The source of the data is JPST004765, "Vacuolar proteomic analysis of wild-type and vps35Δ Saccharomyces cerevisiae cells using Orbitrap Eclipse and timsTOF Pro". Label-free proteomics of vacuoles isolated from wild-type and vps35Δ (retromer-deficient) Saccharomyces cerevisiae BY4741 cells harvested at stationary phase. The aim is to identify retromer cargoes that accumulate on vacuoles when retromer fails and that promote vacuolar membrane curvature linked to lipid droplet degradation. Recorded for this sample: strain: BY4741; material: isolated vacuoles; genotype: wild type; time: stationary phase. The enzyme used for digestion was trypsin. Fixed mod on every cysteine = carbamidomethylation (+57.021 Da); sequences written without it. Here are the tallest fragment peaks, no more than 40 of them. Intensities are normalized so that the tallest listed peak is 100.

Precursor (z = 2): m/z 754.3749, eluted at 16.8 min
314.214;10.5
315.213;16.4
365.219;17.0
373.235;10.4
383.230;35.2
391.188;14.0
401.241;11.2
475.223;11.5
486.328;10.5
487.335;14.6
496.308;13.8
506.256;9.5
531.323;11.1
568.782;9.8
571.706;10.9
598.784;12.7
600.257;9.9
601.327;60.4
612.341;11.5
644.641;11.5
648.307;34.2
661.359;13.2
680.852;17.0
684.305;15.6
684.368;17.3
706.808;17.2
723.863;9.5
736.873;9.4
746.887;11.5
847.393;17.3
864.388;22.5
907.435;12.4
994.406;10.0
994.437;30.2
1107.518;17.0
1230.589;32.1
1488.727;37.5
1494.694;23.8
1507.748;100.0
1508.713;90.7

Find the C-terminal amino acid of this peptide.
E, glutamate.

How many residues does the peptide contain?
13 residues.

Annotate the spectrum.
y3 (391.188); y5 (601.327); y7 (847.393); y8 (994.437); y9 (1107.518); y11++ (648.307); b4 (401.241); b6 (661.359); b8 (907.435); b12++ (680.852); b4-H2O (383.230); b5-H2O (496.308); precursor (1507.748)

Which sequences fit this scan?
LVTSIM[Oxidation]DMPISRE (high)